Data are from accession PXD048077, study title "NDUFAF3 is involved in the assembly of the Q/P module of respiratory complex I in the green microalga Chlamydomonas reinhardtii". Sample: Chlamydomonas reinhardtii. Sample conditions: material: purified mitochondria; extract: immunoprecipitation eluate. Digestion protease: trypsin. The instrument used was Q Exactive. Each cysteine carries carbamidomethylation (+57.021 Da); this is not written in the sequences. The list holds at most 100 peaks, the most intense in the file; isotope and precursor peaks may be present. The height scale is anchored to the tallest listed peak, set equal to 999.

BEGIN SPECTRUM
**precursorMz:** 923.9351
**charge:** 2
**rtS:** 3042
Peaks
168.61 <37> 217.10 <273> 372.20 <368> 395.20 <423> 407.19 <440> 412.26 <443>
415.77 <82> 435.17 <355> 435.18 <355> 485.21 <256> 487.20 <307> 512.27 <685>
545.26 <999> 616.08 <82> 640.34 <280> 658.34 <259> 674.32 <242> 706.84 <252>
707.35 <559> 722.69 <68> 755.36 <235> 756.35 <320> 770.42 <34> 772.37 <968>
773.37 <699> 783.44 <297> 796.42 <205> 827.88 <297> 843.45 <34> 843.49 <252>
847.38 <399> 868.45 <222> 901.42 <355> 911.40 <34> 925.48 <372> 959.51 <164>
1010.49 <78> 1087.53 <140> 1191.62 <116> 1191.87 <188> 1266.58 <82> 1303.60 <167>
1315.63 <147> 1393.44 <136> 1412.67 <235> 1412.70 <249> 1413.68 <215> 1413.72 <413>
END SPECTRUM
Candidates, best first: {"[Acetyl]-MNFPLDSVQDLPDDAK": "good"}
Monoisotopic mass: 1845.8455 Da; Explained intensity: 34%; Cleavages seen: 7 of 15; Protein match: Mitochondrial import inner membrane translocase subunit (CHLRE_01g033400v5, A8HQS2); Residues: 1-16; Organism: Chlamydomonas reinhardtii; Neutral mass: 1845.856 Da; Order not fixed by the main ion series: M1-F3, L5-D6, Q9-D10, P12-K16
Annotated peaks: 435.17 b3, 512.27 int(PLDSV), 545.26 y5, 640.34 y6-H2O, 658.34 y6, 706.84 y13(2+), 755.36 y7-H2O, 756.35 y7-NH3, 847.38 b7, 901.42 y8, 1087.53 y10, 1315.63 y12, 1412.70 y13